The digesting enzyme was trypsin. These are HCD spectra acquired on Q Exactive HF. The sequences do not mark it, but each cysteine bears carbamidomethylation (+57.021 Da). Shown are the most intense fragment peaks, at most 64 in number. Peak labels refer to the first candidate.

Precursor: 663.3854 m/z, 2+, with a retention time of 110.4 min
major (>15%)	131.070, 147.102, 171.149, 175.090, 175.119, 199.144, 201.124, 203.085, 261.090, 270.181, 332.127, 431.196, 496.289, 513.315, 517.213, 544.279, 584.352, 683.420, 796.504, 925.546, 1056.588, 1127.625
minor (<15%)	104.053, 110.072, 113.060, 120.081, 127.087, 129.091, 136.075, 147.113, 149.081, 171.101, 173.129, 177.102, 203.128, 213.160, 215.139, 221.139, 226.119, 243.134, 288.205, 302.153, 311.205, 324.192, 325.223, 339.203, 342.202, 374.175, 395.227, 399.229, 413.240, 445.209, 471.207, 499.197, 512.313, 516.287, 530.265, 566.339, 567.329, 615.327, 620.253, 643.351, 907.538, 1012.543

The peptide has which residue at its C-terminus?
Residue: arginine (R).

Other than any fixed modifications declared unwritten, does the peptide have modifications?
No, none.

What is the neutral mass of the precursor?
The value is 1324.756 Da, the product of (m/z − 1.00728) and 2.

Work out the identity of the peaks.
ion	m/z
y1 +R	175.119
y2 +I	288.205
y5 +PGA	513.315
y6 +A	584.352
y7 +V	683.420
y8 +L	796.504
y9 +E	925.546
y10 +M	1056.588
y11 +A	1127.625
b2 +VV	199.144
b3 +A	270.181
b5 +ME	530.265
b6 +L	643.351
y5-NH3	496.289
y6-NH3	567.329
y9-H2O	907.538
a2	171.149
int(AM-CO)	175.090
int(AM)	203.085
int(LV)	213.160
int(EL-CO)	215.139
int(APG)	226.119
int(EL)	243.134
int(ME)	261.090
int(VAM)	302.153
int(ELV-H2O)	324.192
int(AME)	332.127
int(PGAI)	339.203
int(ELV)	342.202
int(MEL)	374.175
int(ELVA)	413.240
int(VAME)	431.196
int(AMEL)	445.209
M immonium	104.053

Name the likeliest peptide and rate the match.
VVAMELVAPGAIR (confident, 99%)